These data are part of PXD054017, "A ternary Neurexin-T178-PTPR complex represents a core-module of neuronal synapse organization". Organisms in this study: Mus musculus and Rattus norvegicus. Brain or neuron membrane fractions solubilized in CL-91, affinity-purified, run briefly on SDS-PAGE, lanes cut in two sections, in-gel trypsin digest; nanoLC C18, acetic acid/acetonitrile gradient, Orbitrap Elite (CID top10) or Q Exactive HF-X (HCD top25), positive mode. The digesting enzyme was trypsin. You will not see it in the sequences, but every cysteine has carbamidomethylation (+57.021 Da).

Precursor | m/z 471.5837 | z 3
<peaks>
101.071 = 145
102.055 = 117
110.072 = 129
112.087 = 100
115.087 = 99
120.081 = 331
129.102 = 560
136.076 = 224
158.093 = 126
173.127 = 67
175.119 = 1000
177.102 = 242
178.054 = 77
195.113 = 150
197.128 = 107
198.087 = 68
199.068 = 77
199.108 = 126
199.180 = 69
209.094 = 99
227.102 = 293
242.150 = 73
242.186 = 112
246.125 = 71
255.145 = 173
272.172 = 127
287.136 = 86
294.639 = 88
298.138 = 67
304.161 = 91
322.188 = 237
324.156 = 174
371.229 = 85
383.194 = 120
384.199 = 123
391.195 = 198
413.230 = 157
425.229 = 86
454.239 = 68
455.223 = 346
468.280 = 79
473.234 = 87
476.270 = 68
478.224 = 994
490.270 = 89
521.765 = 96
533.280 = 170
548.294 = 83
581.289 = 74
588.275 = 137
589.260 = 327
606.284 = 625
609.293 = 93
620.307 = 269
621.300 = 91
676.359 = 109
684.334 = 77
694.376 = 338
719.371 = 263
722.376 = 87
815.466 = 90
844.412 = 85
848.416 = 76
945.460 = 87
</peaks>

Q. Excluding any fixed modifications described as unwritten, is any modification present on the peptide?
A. Modifications to report: none.

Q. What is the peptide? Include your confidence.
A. LKEPPELQSSER (confidence 0.98)

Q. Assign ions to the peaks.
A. {"175.119": "y1", "478.224": "y4", "606.284": "y5", "694.376": "b6", "589.260": "y5-NH3", "227.102": "int EP", "719.371": "y6", "391.195": "y3", "324.156": "int EPP", "195.113": "int PP", "101.071": "Q immonium", "588.275": "y5-H2O", "199.108": "int EP-CO", "158.093": "y1-NH3", "102.055": "E immonium", "242.186": "b2", "676.359": "b6-H2O", "112.087": "R-NH3 immonium", "209.094": "int EP-H2O", "521.765": "y9++", "304.161": "y2", "294.639": "y5-H2O++", "473.234": "y8++", "945.460": "y8", "287.136": "y2-NH3", "371.229": "b3", "468.280": "b4", "848.416": "y7", "242.150": "int LQ"}